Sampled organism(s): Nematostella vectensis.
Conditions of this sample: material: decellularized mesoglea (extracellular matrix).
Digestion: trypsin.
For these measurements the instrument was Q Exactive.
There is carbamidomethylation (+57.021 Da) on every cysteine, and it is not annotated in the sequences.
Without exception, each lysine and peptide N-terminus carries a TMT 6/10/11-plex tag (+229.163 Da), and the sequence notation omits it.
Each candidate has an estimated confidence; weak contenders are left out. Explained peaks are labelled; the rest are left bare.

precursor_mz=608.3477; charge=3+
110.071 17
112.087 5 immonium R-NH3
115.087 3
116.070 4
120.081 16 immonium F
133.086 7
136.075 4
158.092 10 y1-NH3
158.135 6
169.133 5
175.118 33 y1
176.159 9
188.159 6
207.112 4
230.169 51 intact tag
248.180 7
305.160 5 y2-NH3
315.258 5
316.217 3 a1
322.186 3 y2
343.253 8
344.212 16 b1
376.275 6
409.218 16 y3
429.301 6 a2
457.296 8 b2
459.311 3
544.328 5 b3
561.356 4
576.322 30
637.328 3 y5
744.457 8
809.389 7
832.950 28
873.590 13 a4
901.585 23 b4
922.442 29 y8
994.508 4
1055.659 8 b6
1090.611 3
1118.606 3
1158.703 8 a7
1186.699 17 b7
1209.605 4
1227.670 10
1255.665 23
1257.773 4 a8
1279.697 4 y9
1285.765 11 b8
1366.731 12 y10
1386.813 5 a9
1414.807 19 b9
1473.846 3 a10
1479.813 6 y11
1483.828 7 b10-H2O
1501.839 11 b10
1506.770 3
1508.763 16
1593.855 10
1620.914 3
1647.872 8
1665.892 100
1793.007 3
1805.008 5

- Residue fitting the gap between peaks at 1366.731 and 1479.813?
  The interval measures 113.082 and matches leucine or isoleucine (L/I), residue mass 113.084.

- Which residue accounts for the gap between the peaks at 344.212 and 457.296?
  Difference 113.084, in line with leucine or isoleucine (L/I) (residue mass 113.084).

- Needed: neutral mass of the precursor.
  It is 1822.021 Da, since (m/z − 1.00728) × 3 gives that value.

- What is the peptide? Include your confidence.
  NISKPGMVESFR [very high, 99%]

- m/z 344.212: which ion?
  The annotation at m/z 344.212 is b1, which stands for the first residue (N), charge 1+.

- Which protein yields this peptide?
  ATP synthase subunit d, mitochondrial (NEMVEDRAFT_v1g191692, A7SNG9), residues 60 to 71.

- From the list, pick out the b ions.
  b1, b2, b3, b4, b6, b7, b8, b9 and b10.